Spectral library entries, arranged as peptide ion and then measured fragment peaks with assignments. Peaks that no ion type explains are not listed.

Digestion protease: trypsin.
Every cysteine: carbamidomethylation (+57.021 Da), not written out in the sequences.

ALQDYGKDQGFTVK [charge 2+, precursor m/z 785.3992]
120.081 189 imm(F)
129.102 999 y1-H2O
130.086 354 y1-NH3
136.076 426 imm(Y)
147.113 885 y1
157.133 792 a2
185.128 369 b2
201.123 121 internal TV
244.092 540 internal QD
246.180 344 y2
313.187 293 b3
347.229 278 y3
428.212 318 b4
551.318 148 y5
563.283 123 y10-NH3++
571.794 241 y10++
629.314 111 y11++
662.345 153 y6-NH3
679.377 335 y6
684.333 358 y12-H2O++
684.827 629 y12-NH3++
693.337 516 y12++
749.881 336 y13++
776.396 335 b7
776.885 373 prec-NH3++
794.403 393 y7
891.414 211 b8
922.492 158 y8
979.517 707 y9
1019.476 70 b9
1142.577 426 y10
1257.612 621 y11
1307.602 69 b12-NH3
1368.638 134 y12-NH3
1385.667 156 y12
Confidence in the match: 0.99

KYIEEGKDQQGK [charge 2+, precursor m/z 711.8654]
101.108 113 a1
129.102 999 y1-H2O
136.076 43 imm(Y)
147.113 45 y1
186.124 48 y2-H2O
204.134 291 y2
274.155 62 b2-H2O
275.138 52 b2-NH3
292.166 195 b2
314.181 34 y3-H2O
315.166 34 y3-NH3
387.240 123 b3-H2O
405.250 202 b3
443.224 61 y4-NH3
460.252 205 y4
534.291 43 b4
566.286 208 y10++
575.279 138 y5
630.305 33 b11-NH3++
647.819 391 y11++
663.332 69 b5
702.336 54 b6-H2O
702.863 355 prec-H2O++
703.352 606 prec-NH3++
760.395 303 y7
889.429 276 y8
963.468 123 b8
1000.465 121 y9-H2O
1018.478 406 y9
1131.569 556 y10
1219.582 61 b10
1277.607 38 y11-NH3
1294.622 212 y11
Confidence in the match: 0.99